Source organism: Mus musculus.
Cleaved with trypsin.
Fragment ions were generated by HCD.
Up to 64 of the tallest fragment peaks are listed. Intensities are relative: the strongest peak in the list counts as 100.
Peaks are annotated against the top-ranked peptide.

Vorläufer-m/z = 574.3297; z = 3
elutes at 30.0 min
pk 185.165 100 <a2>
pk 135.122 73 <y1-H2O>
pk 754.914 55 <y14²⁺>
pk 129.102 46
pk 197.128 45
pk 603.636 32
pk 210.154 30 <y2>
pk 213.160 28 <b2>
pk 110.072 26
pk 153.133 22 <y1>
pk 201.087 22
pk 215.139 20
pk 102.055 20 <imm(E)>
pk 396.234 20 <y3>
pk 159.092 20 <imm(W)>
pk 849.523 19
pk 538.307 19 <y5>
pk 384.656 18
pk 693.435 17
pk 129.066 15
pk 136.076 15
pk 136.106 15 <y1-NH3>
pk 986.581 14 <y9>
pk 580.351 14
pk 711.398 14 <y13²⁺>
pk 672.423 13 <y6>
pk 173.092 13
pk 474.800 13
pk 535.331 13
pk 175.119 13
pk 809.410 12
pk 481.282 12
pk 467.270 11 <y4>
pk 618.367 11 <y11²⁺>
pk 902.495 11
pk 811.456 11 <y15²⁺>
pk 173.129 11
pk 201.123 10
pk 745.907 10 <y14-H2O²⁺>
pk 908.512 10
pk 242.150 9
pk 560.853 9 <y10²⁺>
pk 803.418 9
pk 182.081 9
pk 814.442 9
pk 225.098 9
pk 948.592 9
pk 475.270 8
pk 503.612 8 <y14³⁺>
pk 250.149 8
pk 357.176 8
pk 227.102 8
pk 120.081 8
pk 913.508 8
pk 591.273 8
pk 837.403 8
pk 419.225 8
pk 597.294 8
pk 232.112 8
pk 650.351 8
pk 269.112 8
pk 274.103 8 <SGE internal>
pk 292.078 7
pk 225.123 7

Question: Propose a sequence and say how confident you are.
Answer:
- VLSGEDK[Label:13C(6)]SNIK[Label:13C(6)]AAWGK[Label:13C(6)]: 99%